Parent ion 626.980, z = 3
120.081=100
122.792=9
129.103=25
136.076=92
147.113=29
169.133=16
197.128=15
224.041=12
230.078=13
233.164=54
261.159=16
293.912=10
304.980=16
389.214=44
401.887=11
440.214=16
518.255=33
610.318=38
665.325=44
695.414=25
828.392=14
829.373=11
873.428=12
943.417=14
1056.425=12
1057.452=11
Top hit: PVGADLGLVNDYFEGGQK [very high, 99%]
PTMs: none
Elemental formula: C84H127N21O28
Calculated monoisotopic mass: 1877.9159 Da
Share of listed intensity explained: 73%
Cleavages seen: 10 of 17
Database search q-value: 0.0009
Taxon: Bacillus subtilis
Precursor neutral mass: 1877.918 Da
Peak labels: y1 = 147.113; y4 = 389.214; y5 = 518.255; y6 = 665.325; y7 = 828.392; y8 = 943.417; y9 = 1057.452; b2 = 197.128; b5 = 440.214; b7 = 610.318; y1-H2O = 129.103; a2 = 169.133; ND internal = 230.078; imm(F) = 120.081; imm(Y) = 136.076

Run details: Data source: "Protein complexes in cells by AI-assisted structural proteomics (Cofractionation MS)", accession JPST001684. Origin (species): Bacillus subtilis subsp. subtilis str. 168. Sample details: strain: 168. The protease used was trypsin. For these measurements the instrument was Q Exactive.